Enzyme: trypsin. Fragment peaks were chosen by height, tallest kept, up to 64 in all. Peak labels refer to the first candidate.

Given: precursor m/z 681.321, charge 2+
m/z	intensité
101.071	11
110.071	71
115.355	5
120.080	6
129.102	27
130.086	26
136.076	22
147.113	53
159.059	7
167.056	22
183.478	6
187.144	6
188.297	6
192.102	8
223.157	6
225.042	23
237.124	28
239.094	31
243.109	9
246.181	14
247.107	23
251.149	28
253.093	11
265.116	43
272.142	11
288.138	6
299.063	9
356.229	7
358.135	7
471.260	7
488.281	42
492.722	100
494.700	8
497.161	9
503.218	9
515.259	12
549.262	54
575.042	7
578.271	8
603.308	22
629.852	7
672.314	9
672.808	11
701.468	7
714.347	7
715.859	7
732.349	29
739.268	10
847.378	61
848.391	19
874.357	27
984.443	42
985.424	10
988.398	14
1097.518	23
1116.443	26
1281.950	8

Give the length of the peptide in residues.
Peptide length = 11 residues.

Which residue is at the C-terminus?
Lysine, written K.

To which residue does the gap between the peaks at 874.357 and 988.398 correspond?
For a gap of 114.041, the match is asparagine (N), with residue mass 114.043.

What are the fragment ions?
101.071 Imm-Q, 110.071 Imm-H, 129.102 y1-H2O, 130.086 y1-NH3, 136.076 Imm-Y, 147.113 y1, 223.157 internal IH-CO, 237.124 a2, 243.109 internal NQ, 246.181 y2, 247.107 b2-H2O, 251.149 internal IH, 253.093 internal HD, 265.116 b2, 356.229 y3-H2O, 358.135 internal N[Deamidated]NQ, 471.260 y4-NH3, 488.281 y4, 492.722 y8(2+), 494.700 b8(2+), 497.161 internal HDEN[Deamidated], 515.259 b4, 549.262 y9(2+), 603.308 y5, 672.314 precursor-H2O(2+), 672.808 precursor-NH3(2+), 714.347 y6-H2O, 732.349 y6, 847.378 y7, 874.357 b7, 984.443 y8, 988.398 b8, 1097.518 y9, 1116.443 b9

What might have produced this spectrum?
YTIHDEN[Deamidated]NQVK
Confidence in the match: 0.99